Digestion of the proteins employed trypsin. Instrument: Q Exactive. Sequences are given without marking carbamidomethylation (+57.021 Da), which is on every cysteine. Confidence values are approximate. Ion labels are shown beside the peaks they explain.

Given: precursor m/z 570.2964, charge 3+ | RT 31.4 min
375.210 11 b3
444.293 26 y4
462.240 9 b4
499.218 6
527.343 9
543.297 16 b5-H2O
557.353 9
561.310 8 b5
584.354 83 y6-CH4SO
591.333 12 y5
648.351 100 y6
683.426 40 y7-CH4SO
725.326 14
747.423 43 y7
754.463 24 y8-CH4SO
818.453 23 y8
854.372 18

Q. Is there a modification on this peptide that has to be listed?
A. Yes, the peptide has oxidation on M12.

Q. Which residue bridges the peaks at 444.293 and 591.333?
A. The step is 147.040; methionine (M) with oxidation has residue mass 147.035 and matches it.

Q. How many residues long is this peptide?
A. It contains 16 residues.

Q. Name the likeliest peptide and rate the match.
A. FVQSVSDQAVGM(ox)GVIR - almost certain, 99%

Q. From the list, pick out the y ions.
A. y4, y5, y6, y7 and y8.

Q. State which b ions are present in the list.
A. b3, b4 and b5.

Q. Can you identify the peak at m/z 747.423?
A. The peak at m/z 747.423 is the ion y7, which here means the last 7 residues (VGMGVIR), charge 1+.